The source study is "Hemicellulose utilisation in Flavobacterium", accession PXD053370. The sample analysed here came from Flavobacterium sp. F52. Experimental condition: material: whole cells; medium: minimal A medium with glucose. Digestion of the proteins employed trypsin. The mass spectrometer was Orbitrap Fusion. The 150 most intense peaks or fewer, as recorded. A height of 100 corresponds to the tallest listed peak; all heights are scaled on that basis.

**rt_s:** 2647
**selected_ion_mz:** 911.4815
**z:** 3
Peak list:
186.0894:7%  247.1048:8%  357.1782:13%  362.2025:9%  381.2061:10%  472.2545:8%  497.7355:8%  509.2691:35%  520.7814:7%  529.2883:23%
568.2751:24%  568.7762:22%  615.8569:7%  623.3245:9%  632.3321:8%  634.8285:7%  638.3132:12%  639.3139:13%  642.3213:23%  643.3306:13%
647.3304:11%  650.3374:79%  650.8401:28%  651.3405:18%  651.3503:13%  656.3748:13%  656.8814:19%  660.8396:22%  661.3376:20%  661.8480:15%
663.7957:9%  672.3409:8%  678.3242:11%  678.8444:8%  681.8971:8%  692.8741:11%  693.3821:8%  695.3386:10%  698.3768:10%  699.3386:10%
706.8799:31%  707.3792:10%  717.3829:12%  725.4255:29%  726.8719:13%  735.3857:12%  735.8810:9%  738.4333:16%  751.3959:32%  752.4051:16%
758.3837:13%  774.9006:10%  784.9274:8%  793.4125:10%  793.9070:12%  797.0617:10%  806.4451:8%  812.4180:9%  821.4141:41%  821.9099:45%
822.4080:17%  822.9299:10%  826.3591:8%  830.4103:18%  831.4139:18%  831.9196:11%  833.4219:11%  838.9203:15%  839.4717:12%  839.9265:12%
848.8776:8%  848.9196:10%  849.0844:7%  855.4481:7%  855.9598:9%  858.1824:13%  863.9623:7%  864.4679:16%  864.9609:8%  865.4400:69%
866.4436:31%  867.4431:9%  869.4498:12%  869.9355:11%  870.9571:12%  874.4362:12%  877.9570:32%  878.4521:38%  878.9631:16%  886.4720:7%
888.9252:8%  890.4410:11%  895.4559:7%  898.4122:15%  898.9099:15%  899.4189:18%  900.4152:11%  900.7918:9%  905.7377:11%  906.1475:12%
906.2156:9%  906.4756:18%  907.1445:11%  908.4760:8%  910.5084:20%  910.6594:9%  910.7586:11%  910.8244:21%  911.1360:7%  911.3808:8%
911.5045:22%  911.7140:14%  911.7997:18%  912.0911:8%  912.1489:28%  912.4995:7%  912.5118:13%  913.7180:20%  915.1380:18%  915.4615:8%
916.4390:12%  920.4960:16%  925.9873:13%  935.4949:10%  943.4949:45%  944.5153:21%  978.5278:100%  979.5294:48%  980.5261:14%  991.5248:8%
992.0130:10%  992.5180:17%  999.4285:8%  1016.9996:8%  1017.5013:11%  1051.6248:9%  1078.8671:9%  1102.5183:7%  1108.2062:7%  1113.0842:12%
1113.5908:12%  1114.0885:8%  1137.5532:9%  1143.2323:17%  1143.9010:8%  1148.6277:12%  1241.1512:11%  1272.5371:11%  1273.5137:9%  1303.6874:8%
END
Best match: KVWSNSGAIIQDLGDGILNLEFQSK (confidence 0.99)
Modified residues: none
Calculated mass: 2731.4181 Da
Backbone bonds with an ion: 15 of 24
Measured neutral mass: 2731.423 Da
Residues whose order the peaks leave open: K1-A8, Q23-K25
Assignments: 978.5278 [y8] | 650.3374 [b12++] | 865.4400 [y7] | 979.5294 [y8 iso1] | 943.4949 [b9] | 821.9099 [b16++ iso1] | 821.4141 [b16++] | 878.4521 [b17++ iso1] | 509.2691 [y4] | 751.3959 [y6] | 877.9570 [b17++] | 706.8799 [b13++] | 866.4436 [y7 iso1] | 650.8401 [b12++ iso1] | 660.8396 [y12++] | 661.3376 [y12++ iso1] | 651.3405 [b12++ iso2] | 830.4103 [b8] | 831.4139 [b8 iso1] | 822.4080 [b16++ iso2] | 752.4051 [y6 iso1] | 838.9203 [y15++] | 980.5261 [y8 iso2] | 726.8719 [b14-NH3++] | 925.9873 [b18-NH3++] | 357.1782 [internal IQD] | 638.3132 [y5] | 735.3857 [b14++] | 717.3829 [y13++] | 869.4498 [b17-NH3++] | 1148.6277 [y10] | 1241.1512 [b23-H2O++] | 698.3768 [b13-NH3++] | 774.9006 [y14++] | 707.3792 [b13++ iso1] | 735.8810 [b14++ iso1] | 623.3245 [y11-H2O++] | 867.4431 [y7 iso2] | 362.2025 [y3] | 472.2545 [b9++] | 632.3321 [y11++] | 991.5248 [b19++] | 895.4559 [y16++] | 886.4720 [y16-H2O++]